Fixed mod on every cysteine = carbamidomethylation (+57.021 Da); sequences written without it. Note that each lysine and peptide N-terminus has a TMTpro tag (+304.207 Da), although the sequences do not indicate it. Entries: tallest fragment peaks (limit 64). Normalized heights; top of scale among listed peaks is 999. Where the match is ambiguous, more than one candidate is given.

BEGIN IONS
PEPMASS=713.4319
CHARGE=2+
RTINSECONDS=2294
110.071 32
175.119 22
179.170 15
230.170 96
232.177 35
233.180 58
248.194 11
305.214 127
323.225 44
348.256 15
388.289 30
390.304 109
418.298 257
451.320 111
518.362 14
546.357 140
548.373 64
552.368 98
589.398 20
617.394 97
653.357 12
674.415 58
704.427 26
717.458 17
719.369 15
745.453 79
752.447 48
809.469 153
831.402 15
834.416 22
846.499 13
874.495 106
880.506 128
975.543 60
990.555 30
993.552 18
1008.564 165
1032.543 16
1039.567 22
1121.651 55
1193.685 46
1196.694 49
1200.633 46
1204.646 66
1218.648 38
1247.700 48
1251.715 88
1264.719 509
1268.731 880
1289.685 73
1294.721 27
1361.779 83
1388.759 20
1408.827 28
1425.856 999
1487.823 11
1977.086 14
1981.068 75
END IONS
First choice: IQAGAETK
Probability correct: 0.99
PTMs: only the fixed ones | Calculated mass: 1424.8484 Da | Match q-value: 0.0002 | Protein match: Melanoma-associated antigen D1 (Maged2, A0A0G2K8U1) | Observed mass: 1424.849 Da | Residues the ladder does not order: none
Matched peaks:
precursor: 1425.86
b1: 418.30
y7: 1008.56
y5: 809.47
b2: 546.36
y6: 880.51
intact tag: 305.21
y1: 451.32
a1: 390.30
b6: 874.50
y2: 552.37
b3: 617.39
b5: 745.45
b7: 975.54
b4: 674.42
y4: 752.45
y7-H2O: 990.56
precursor-H2O 2+: 704.43
a3: 589.40
a5: 717.46
a2: 518.36
a6: 846.50

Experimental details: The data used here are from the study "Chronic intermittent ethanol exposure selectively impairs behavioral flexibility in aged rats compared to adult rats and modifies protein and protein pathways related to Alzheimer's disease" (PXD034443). Material from Rattus norvegicus was analysed. Experimental condition: material: hippocampus; time: aged (70 weeks old at start); tmt mix: ethanol gavage and water gavage rats; fraction: 4. Proteolysis was carried out with trypsin. Source instrument: Q Exactive HF.